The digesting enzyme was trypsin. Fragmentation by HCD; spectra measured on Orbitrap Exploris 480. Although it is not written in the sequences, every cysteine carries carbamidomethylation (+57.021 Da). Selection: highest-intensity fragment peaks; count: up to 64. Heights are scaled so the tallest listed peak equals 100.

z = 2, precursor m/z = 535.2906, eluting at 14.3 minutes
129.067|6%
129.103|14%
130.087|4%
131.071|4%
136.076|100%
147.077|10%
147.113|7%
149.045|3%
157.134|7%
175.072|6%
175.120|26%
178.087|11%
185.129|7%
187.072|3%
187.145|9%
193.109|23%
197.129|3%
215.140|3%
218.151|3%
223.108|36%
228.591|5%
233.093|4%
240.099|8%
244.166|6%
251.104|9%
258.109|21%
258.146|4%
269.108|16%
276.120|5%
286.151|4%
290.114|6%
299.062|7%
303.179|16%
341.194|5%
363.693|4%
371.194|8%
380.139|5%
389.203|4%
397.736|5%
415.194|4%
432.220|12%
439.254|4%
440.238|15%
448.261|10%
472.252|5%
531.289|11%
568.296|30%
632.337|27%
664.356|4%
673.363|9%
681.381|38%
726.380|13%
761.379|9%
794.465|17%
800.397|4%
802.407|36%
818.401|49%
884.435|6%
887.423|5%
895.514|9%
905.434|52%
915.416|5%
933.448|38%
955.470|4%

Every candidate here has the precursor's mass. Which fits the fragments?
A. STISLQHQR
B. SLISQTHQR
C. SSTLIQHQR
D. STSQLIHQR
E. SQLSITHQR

Candidate C.

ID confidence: 90%
Runners-up: SSTLLQHQR (10%)
Matched peaks (best match): a2 (147.077) | b2 (175.072) | y1 (175.120) | b3-H2O (258.109) | b3 (276.120) | y2-NH3 (286.151) | y2 (303.179) | y5^2 (341.194) | b4-H2O (371.194) | b4 (389.203) | y6^2 (397.736) | y7-H2O^2 (439.254) | y3 (440.238) | y7^2 (448.261) | y4 (568.296) | y5-NH3 (664.356) | y5 (681.381) | y6 (794.465) | y7 (895.514)